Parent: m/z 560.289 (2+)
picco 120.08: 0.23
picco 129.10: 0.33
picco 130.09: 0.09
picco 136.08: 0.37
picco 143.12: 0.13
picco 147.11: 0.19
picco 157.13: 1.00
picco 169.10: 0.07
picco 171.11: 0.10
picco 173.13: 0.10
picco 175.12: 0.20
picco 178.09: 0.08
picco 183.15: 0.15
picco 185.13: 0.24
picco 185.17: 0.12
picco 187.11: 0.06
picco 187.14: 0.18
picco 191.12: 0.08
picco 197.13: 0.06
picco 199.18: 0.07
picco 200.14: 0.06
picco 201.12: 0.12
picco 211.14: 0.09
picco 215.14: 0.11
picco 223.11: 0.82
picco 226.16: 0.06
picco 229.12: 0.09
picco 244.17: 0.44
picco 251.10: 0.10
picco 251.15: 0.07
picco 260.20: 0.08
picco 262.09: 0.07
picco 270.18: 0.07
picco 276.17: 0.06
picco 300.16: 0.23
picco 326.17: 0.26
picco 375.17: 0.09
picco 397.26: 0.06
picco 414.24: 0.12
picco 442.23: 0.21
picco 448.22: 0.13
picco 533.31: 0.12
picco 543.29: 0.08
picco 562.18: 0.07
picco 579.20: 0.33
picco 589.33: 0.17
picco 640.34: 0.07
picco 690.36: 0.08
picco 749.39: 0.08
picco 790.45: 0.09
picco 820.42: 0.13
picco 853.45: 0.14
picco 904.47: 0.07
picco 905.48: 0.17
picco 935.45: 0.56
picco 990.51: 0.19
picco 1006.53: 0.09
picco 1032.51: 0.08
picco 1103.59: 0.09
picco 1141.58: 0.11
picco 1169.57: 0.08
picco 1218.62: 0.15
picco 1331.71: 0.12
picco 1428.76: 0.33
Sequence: AIDADNYIPK
Match probability: 99%
Modified residues: none | Elemental formula: C50H78N12O17 | Calculated monoisotopic mass: 1118.5608 Da | Intensity explained: 35% | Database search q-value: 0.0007 | Taxon: Sordaria macrospora
Ion assignments:
  129.10 y1-H2O
  130.09 y1-NH3
  136.08 Y immonium
  147.11 y1
  157.13 a2
  185.13 b2
  226.16 y2-H2O
  244.17 y2
  300.16 b3
  749.39 y6
  820.42 y7
  935.45 y8

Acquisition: The origin of the sample is Sordaria macrospora. Proteins were proteolysed with trypsin. The mass spectrometer used for acquisition was Q Exactive HF. Fragments with a clear isotope pattern were recalculated as singly charged ions.